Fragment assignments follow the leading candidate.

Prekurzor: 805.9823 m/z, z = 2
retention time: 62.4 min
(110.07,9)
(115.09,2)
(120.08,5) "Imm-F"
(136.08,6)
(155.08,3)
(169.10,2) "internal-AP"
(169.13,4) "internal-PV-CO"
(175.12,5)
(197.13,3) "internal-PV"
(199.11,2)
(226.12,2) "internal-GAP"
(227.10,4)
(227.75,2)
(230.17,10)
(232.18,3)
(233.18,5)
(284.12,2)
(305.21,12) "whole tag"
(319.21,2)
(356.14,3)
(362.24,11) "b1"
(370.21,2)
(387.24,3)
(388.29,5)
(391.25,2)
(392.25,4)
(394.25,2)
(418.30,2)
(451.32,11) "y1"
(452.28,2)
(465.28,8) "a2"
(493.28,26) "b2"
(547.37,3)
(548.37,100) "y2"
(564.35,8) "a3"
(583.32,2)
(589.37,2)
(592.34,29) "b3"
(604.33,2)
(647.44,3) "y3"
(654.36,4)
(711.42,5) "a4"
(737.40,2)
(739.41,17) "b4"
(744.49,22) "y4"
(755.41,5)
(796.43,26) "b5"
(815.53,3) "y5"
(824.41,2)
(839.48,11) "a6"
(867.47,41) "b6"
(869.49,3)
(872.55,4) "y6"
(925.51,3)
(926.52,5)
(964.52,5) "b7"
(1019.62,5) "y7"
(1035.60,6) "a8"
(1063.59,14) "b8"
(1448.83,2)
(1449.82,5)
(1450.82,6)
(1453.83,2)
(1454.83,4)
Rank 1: [+304.2071]-GMVFGAPVPK[+304.2071]
Match probability: 99%
Modified residues: a TMTpro tag on the N-terminus and a TMTpro tag on K10
Cleavages seen: 9 of 9
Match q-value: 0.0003
Organism: Homo sapiens

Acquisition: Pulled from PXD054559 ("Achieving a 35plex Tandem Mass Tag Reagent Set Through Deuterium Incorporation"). In terms of species, the sample is from Homo sapiens. Digestion of the proteins employed trypsin. Fragmentation used: HCD.